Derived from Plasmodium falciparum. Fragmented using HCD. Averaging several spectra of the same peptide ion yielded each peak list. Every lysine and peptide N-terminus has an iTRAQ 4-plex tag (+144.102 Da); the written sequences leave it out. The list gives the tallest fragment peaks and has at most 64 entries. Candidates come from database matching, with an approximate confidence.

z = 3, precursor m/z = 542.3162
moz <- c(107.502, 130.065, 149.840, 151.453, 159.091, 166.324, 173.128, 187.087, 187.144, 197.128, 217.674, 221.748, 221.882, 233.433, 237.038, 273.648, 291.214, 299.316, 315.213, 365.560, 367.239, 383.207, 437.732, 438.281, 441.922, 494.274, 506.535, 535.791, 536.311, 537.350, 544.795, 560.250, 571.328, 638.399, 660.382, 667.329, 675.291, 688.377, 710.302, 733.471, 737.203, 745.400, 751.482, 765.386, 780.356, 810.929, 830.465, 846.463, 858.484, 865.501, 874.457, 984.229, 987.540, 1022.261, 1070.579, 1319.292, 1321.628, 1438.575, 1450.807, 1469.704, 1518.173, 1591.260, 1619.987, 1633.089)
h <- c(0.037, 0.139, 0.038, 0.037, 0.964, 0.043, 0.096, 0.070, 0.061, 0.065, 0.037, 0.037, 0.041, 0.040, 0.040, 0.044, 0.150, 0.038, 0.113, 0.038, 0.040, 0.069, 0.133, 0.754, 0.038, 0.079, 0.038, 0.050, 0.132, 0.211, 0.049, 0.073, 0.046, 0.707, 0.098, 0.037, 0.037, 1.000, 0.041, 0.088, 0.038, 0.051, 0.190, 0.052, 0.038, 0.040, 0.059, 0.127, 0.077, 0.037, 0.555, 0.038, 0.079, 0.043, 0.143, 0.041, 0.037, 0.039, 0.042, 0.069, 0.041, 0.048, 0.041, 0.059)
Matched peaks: immonium W (159.091), y1 (291.214), b2 (315.213), y5-H2O²⁺ (367.239), y2 (438.281), precursor-H2O³⁺ (536.311), y3 (537.350), int PEFW (560.250), y4 (638.399), a5 (660.382), b5 (688.377), y5-H2O (733.471), y5 (751.482), a6 (846.463), b6 (874.457), b7 (987.540), b8-H2O (1070.579)
Ranking:
1. GIPEFWLTVFK (confidence 0.99)
Mods: only the fixed ones
Molecular formula: C76[13C]6H121N15[15N]2O17
Backbone bonds with an ion: 7 of 10
Residues the ladder does not order: G1-I2, P3-F5